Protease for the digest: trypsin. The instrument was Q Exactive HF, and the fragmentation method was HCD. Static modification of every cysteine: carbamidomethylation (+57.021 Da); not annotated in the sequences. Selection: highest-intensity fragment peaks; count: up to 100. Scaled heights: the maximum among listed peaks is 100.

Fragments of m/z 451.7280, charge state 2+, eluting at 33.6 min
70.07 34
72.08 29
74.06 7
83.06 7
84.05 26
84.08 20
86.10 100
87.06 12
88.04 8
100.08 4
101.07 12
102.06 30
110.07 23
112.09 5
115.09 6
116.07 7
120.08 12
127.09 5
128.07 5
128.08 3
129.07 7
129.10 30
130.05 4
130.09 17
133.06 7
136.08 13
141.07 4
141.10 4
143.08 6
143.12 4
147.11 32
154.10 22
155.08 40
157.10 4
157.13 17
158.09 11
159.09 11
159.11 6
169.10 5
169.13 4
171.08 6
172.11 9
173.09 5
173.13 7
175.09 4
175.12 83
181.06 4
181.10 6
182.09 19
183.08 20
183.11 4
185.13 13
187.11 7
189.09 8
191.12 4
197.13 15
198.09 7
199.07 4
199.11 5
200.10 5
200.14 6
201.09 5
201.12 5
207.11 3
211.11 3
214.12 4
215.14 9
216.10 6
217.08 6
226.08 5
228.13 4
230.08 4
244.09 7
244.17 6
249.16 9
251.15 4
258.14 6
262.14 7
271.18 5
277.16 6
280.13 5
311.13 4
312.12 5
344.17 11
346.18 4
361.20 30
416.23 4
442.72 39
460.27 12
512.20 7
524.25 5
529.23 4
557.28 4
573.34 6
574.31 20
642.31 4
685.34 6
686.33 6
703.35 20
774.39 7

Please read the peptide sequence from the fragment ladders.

Neutral mass 901.441 Da (precursor m/z 451.7280, 2+).

Here is the y series, read from the C-terminus and starting from water plus a proton (19.018):
y1 175.12: +156.10 = R
y2 361.20: +186.08 = W
y3 460.27: +99.07 = V
y4 574.31: +114.04 = N
y5 703.35: +129.04 = E
y6 774.39: +71.04 = A
Gap between the last y ion and the whole peptide (MH+): 128.06 = Q

This spectrum was matched to QAENVWR, which has a computed mass of 901.441 Da.

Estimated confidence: firm
Fragment annotation: 175.12 (y1+), 361.20 (y2+), 460.27 (y3+), 574.31 (y4+), 703.35 (y5+), 774.39 (y6+), 200.10 (b2+), 158.09 (y1-NH3+), 344.17 (y2-NH3+), 557.28 (y4-NH3+), 685.34 (y5-H2O+), 686.33 (y5-NH3+), 182.09 (b2-H2O+), 183.08 (b2-NH3+), 311.13 (b3-H2O+), 312.12 (b3-NH3+), 524.25 (b5-H2O+), 101.07 (a1+), 172.11 (a2+), 442.72 (precursor-H2O++), 72.08 (imm V), 84.05 (imm E-H2O), 87.06 (imm N), 102.06 (imm E), 112.09 (imm R-NH3), 159.09 (imm W)